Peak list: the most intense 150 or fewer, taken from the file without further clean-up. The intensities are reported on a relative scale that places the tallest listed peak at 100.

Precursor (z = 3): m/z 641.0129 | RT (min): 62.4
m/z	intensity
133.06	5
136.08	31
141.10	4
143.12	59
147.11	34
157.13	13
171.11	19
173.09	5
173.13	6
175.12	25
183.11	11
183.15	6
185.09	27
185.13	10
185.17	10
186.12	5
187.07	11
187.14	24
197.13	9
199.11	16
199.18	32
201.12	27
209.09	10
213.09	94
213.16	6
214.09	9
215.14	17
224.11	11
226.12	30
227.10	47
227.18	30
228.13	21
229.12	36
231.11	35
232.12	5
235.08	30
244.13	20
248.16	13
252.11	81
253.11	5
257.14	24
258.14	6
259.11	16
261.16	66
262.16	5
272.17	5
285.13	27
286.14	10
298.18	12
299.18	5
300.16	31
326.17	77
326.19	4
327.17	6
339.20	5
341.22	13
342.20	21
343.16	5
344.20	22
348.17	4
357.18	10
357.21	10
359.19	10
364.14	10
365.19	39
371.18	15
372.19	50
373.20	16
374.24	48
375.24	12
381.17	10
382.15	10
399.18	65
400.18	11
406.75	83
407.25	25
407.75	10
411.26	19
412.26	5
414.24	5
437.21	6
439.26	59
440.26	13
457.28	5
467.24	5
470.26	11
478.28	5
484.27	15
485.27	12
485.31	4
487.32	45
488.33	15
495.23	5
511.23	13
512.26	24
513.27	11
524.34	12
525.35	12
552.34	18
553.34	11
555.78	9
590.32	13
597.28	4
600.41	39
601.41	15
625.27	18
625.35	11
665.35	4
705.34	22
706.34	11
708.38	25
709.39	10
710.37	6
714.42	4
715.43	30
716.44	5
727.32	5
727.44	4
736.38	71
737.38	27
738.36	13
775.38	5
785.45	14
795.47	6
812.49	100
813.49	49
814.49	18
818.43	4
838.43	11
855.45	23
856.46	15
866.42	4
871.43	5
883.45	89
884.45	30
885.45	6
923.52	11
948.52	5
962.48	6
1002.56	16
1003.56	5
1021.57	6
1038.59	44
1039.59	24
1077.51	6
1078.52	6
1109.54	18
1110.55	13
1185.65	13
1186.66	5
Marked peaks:
812.49,y7
883.45,b7
406.75,y7(2+)
326.17,int. PDI
736.38,b6
261.16,y2
399.18,int. NHF
439.26,int. PDIL
372.19,b3
813.49,y7 isotope
374.24,y3
487.32,y4
1038.59,y9
365.19,int. LNH
600.41,y5
231.11,a2
147.11,y1
715.43,y6
884.45,b7 isotope
737.38,b6 isotope
407.25,y7(2+) isotope
708.38,a6
512.26,int. LNHF
1039.59,y9 isotope
855.45,a7
344.20,a3
342.20,int. DIL
244.13,y2-17
1109.54,b9
814.49,y7 2nd isotope
552.34,int. PDILL
373.20,b3 isotope
259.11,b2
488.33,y4 isotope
601.41,y5 isotope
856.46,a7 isotope
511.23,int. HFPE
341.22,int. LLN
1110.55,b9 isotope
1185.65,y10
440.26,int. PDIL isotope
375.24,y3 isotope
513.27,int. LNHF isotope
553.34,int. PDILL isotope
400.18,int. NHF isotope
923.52,y8-18
709.39,a6 isotope
407.75,y7(2+) 2nd isotope
357.21,y3-17
710.37,y12-17(2+)
962.48,b8-18
795.47,y7-17
327.17,int. PDI isotope
885.45,b7 2nd isotope
1186.66,y10 isotope
262.16,y2 isotope
478.28,int. LLNH
716.44,y6 isotope
232.12,a2 isotope
665.35,int. PEPDIL
866.42,b7-17
Ranking:
  (-17.03)-QFLLNHFPEPDILLNK 99%
PTMs: cyclisation to pyroglutamate on the N-terminus
Molecular formula: C92H137N21O24
Mass error: +1.2 ppm
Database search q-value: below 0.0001
Residues whose order the peaks leave open: Q1-F2, L4-H6, P8-E9

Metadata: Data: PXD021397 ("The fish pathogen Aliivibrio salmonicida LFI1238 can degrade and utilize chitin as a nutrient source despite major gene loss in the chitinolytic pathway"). Taxon: Aliivibrio salmonicida LFI1238. The sample: strain: LFI1238; medium: minimal medium with 1% beta-chitin as sole carbon source; time: mid-exponential phase. The peptides come from proteins digested with trypsin. Which instrument and fragmentation? Q Exactive and HCD.